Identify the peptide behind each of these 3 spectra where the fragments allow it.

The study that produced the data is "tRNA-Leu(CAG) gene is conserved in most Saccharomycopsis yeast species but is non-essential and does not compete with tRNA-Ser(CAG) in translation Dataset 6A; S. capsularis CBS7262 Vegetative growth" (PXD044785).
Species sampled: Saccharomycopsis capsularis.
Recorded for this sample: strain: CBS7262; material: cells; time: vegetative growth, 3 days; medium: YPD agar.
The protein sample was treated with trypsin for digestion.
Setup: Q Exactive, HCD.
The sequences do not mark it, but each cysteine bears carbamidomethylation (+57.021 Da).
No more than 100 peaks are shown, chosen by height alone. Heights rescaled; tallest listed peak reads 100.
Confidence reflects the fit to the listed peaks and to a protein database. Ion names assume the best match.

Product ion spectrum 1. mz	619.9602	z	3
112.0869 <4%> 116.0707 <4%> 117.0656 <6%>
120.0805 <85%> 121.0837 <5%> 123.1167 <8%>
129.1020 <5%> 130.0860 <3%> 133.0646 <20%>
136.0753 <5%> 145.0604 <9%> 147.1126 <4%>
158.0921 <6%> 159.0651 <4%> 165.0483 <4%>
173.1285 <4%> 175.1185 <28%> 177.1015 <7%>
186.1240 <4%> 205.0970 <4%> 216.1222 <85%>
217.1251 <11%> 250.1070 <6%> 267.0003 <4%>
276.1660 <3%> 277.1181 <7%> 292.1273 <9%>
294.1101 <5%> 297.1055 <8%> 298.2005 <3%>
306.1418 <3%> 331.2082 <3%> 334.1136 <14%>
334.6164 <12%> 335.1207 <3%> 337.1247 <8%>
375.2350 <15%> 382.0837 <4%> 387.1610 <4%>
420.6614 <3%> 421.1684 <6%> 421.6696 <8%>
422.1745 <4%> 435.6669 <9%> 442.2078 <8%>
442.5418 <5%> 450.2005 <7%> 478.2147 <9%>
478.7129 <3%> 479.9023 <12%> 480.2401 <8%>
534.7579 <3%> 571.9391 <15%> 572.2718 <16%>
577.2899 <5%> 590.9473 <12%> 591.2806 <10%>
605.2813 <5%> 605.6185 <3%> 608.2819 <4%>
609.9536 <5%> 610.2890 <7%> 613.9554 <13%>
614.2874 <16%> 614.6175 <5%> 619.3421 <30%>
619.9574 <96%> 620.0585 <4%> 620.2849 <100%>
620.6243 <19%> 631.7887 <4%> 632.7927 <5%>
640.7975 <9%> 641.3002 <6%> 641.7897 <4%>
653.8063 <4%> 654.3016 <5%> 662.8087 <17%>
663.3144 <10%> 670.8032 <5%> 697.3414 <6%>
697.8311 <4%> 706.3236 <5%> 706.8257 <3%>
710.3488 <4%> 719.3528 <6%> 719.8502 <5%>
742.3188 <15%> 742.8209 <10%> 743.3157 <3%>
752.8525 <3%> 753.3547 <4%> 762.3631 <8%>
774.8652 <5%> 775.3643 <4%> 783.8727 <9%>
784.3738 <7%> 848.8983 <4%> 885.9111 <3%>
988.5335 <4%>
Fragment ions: 619.9574 [parent 3+] | 120.0805 [imm(F)] | 175.1185 [y1] | 662.8087 [y12 2+] | 614.2874 [y11 2+] | 572.2718 [y15 3+ iso1] | 375.2350 [y3] | 571.9391 [y15 3+] | 613.9554 [parent-H2O 3+] | 590.9473 [y16 3+] | 591.2806 [y16 3+ iso1] | 663.3144 [y12 2+ iso1] | 145.0604 [b2] | 783.8727 [y14 2+] | 292.1273 [b3] | 784.3738 [y14 2+ iso1] | 158.0921 [y1-NH3] | 421.1684 [b4] | 117.0656 [a2] | 719.3528 [y13 2+] | 121.0837 [imm(F) iso1] | 654.3016 [y12-NH3 2+] | 605.2813 [y11-H2O 2+] | 719.8502 [y13 2+ iso1] | 774.8652 [y14-H2O 2+] | 653.8063 [y12-H2O 2+] | 775.3643 [y14-H2O 2+ iso1] | 848.8983 [y15-NH3 2+] | 112.0869 [imm(R-NH3)] | 710.3488 [y13-H2O 2+] | 885.9111 [y16 2+] | 276.1660 [y2]
Sequence: SGFELPANIISNSDVTR plus a potassium ion in place of a proton (+37.956 Da), site not determined
P(correct): 90%
Competing matches: none in contention
Measured neutral mass: 1856.859 Da

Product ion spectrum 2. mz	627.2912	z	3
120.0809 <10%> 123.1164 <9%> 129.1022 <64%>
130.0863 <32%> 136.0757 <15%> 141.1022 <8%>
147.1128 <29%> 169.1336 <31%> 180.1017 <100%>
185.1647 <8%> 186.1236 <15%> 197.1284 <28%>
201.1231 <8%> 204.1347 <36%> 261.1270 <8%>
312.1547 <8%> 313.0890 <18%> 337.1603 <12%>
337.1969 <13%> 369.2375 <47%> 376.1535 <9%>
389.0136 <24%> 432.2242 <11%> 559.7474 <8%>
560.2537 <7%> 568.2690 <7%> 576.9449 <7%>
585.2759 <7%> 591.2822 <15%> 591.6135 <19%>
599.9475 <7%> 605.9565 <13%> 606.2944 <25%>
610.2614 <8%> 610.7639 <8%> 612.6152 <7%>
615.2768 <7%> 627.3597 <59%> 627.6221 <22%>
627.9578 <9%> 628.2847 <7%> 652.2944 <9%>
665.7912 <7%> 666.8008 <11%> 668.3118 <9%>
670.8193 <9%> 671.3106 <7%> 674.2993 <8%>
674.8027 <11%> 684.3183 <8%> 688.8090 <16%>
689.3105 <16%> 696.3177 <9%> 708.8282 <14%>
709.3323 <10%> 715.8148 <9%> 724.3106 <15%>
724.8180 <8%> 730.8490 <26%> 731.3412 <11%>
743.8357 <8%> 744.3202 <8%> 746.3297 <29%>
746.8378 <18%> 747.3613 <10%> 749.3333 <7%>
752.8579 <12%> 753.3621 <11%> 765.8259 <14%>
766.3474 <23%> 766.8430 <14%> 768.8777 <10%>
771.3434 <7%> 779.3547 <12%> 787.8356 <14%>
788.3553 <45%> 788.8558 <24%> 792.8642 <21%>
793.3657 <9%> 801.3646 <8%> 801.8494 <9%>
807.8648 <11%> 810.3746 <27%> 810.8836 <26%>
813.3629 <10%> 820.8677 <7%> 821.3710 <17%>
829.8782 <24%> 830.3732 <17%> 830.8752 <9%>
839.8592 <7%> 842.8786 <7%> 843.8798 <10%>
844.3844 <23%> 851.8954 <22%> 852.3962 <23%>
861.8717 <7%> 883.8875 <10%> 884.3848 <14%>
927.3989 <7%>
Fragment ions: 129.1022 [y1-H2O] | 130.0863 [y1-NH3] | 147.1128 [y1] | 810.3746 [y13 2+] | 810.8836 [y13 2+ iso1] | 136.0757 [imm(Y)] | 731.3412 [y11 2+] | 674.8027 [y10 2+] | 120.0809 [imm(F)] | 801.8494 [y13-NH3 2+] | 610.7639 [y9 2+ iso1] | 610.2614 [y9 2+] | 801.3646 [y13-H2O 2+] | 927.3989 [y7-NH3] | 665.7912 [y10-H2O 2+]
Sequence: KMTGLEQM(ox)DFYEKDK via the M+1 peak
P(correct): 40%
Competing matches: none in contention
Measured neutral mass: 1878.852 Da (M+1 peak)

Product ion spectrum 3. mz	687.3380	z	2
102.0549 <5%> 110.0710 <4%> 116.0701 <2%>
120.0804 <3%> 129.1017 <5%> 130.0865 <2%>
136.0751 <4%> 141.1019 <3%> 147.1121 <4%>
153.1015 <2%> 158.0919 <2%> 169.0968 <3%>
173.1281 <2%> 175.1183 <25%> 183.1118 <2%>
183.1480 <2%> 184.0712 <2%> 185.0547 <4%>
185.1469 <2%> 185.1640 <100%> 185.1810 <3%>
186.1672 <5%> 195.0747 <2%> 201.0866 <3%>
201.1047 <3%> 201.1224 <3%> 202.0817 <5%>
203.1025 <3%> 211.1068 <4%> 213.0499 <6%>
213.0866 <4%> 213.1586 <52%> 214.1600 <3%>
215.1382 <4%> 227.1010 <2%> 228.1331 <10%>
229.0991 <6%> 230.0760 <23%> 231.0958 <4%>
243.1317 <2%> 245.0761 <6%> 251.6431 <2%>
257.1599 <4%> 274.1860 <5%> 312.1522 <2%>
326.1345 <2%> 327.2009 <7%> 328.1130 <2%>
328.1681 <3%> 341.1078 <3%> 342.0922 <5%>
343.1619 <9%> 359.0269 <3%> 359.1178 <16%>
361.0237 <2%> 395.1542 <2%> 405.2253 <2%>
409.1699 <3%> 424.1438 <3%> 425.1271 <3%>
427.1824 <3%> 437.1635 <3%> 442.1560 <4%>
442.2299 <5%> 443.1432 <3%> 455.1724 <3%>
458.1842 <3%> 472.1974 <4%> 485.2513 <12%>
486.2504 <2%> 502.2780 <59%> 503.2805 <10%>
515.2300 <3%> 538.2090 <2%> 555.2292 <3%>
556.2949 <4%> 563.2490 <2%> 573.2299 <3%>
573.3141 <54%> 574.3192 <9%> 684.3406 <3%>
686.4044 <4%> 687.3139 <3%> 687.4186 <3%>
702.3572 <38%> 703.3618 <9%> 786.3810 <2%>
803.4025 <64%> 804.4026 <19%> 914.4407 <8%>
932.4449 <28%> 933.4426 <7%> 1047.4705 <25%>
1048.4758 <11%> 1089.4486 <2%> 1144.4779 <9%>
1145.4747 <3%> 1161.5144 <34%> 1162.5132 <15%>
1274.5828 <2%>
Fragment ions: -
Sequence: no confident match
Measured neutral mass: 1372.661 Da